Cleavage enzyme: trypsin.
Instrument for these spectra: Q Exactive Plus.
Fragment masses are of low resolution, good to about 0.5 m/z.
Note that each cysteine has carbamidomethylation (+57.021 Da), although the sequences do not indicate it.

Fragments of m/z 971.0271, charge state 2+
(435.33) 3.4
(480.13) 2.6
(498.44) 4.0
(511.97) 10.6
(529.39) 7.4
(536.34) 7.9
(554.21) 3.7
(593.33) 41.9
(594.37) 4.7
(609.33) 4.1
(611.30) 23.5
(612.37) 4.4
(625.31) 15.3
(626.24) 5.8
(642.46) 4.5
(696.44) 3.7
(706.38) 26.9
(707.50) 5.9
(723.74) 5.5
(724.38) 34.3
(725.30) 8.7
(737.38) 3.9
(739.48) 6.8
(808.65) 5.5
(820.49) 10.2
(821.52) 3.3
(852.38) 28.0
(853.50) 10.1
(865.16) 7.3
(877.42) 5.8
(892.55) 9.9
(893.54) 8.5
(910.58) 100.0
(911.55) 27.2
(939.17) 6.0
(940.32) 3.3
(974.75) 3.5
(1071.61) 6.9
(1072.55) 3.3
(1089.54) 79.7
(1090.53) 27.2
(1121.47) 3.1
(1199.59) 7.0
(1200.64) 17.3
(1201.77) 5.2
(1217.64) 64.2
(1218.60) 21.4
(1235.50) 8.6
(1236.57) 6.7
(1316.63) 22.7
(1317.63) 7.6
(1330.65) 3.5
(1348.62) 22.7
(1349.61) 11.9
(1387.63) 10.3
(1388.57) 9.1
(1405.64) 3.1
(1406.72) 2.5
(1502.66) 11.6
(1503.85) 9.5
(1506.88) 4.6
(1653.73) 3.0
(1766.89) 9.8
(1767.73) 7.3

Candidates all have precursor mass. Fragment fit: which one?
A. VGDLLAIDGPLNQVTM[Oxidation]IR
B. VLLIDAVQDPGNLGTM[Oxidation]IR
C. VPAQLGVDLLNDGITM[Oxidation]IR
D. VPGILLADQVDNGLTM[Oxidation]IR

B, VLLIDAVQDPGNLGTM[Oxidation]IR. The b and y ions that match come to 9 for A, 26 for B, 10 for C and 13 for D.

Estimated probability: 98%
Assigned peaks: 435.33 y3; 554.21 b5; 593.33 y5; 594.37 y5 13C; 609.33 y11^2; 625.31 b6; 626.24 b6 13C; 696.44 a7; 706.38 y6 or b7-H2O; 724.38 b7; 725.30 b7 13C; 820.49 y7; 821.52 y7 13C; 852.38 b8; 853.50 b8 13C; 877.42 y8; 1071.61 y10-H2O; 1089.54 y10; 1090.53 y10 13C; 1121.47 b11; 1199.59 y11-H2O; 1217.64 y11; 1235.50 b12; 1236.57 b12 13C; 1316.63 y12; 1317.63 y12 13C; 1330.65 b13-H2O; 1348.62 b13; 1349.61 b13 13C; 1387.63 y13; 1388.57 y13 13C; 1405.64 b14; 1406.72 b14 13C; 1502.66 y14; 1503.85 y14 13C; 1506.88 b15; 1653.73 b16; 1766.89 b17; 1767.73 b17 13C